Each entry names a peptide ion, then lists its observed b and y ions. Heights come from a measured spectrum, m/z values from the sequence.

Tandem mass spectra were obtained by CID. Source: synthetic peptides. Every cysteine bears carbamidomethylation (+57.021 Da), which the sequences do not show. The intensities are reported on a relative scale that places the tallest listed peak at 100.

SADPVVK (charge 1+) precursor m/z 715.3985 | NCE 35
1. 246.181:7 [y2]
2. 274.103:1 [b3]
3. 345.250:2 [y3]
4. 371.156:2 [b4]
5. 442.302:100 [y4]
6. 470.225:15 [b5]
7. 557.329:4 [y5]
8. 569.293:31 [b6]

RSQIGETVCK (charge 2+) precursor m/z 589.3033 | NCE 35
1. 244.140:3 [b2]
2. 271.656:6 [b5 2+]
3. 307.143:53 [y2]
4. 372.199:4 [b3]
5. 386.701:4 [b7 2+]
6. 406.212:6 [y3]
7. 436.235:1 [b8 2+]
8. 485.283:14 [b4]
9. 507.260:27 [y4]
10. 516.251:3 [b9 2+]
11. 542.305:4 [b5]
12. 636.302:2 [y5]
13. 671.347:40 [b6]
14. 693.324:10 [y6]
15. 772.395:39 [b7]
16. 806.408:5 [y7]
17. 871.463:100 [b8]
18. 1021.498:5 [y9]
19. 1031.494:32 [b9]

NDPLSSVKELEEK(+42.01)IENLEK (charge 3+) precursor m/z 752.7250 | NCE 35
1. 230.077:7 [b2]
2. 276.155:5 [y2]
3. 327.130:2 [b3]
4. 389.239:5 [y3]
5. 440.214:2 [b4]
6. 458.261:2 [y7 2+]
7. 503.282:27 [y4]
8. 522.782:5 [y8 2+]
9. 527.246:5 [b5]
10. 542.288:2 [b10 2+]
11. 587.304:2 [y9 2+]
12. 606.809:7 [b11 2+]
13. 614.278:5 [b6]
14. 632.325:44 [y5]
15. 643.846:2 [y10 2+]
16. 671.330:22 [b12 2+]
17. 708.367:2 [y11 2+]
18. 713.346:7 [b7]
19. 745.409:27 [y6]
20. 756.383:5 [b13 2+]
21. 772.414:10 [y12 2+]
22. 812.925:32 [b14 2+]
23. 821.949:12 [y13 2+]
24. 865.465:12 [y14 2+]
25. 877.446:32 [b15 2+]
26. 908.981:44 [y15 2+]
27. 915.515:12 [y7]
28. 934.468:7 [b16 2+]
29. 965.523:15 [y16 2+]
30. 970.484:2 [b9]
31. 991.010:44 [b17 2+]
32. 1014.049:100 [y17 2+]
33. 1044.557:10 [y8]
34. 1055.531:61 [b18 2+]
35. 1071.562:2 [y18 2+]
36. 1083.568:7 [b10]
37. 1173.600:5 [y9]
38. 1212.611:7 [b11]
39. 1341.653:5 [b12]

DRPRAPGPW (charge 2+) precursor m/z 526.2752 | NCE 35
1. 272.135:3 [b2]
2. 302.150:6 [y2]
3. 359.171:1 [y3]
4. 375.704:6 [b7 2+]
5. 424.230:1 [b8 2+]
6. 456.224:5 [y4]
7. 468.762:100 [y8 2+]
8. 596.326:1 [b5]
9. 780.415:15 [y7]

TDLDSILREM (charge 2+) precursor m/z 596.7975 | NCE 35
1. 217.082:1 [b2]
2. 279.101:12 [y2]
3. 330.166:5 [b3]
4. 374.705:20 [y6 2+]
5. 432.218:11 [y7 2+]
6. 435.202:93 [y3]
7. 445.193:20 [b4]
8. 457.751:9 [b8 2+]
9. 488.760:2 [y8 2+]
10. 522.272:42 [b9 2+]
11. 532.225:31 [b5]
12. 546.274:5 [y9 2+]
13. 548.286:100 [y4]
14. 645.309:22 [b6]
15. 661.370:31 [y5]
16. 748.402:34 [y6]
17. 758.393:18 [b7]
18. 863.429:20 [y7]
19. 914.494:78 [b8]
20. 1043.537:30 [b9]